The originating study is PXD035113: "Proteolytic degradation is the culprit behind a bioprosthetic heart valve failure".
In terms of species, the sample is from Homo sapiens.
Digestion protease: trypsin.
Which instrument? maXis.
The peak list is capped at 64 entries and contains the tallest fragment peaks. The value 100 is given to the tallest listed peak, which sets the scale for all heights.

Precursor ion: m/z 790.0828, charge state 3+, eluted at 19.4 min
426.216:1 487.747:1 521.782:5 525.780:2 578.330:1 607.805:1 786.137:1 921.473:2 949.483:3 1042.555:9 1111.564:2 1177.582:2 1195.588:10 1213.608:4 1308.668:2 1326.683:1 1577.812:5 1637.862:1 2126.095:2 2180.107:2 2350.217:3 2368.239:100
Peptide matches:
* [Carbamidomethyl]-GQPREPQVYTLPPSRDELTK: 0.20
* GQPRE[Carbamidomethyl]PQVYTLPPSRDELTK: 0.10
Observed mass: 2367.227 Da
Marked peaks under the best match: 521.782 -> y9^2, 578.330 -> y10^2, 949.483 -> b8, 1042.555 -> y9, 1111.564 -> b19^2, 1195.588 -> b10-18, 1213.608 -> b10, 1308.668 -> b11-18, 1326.683 -> b11, 2126.095 -> y18, 2368.239 -> prec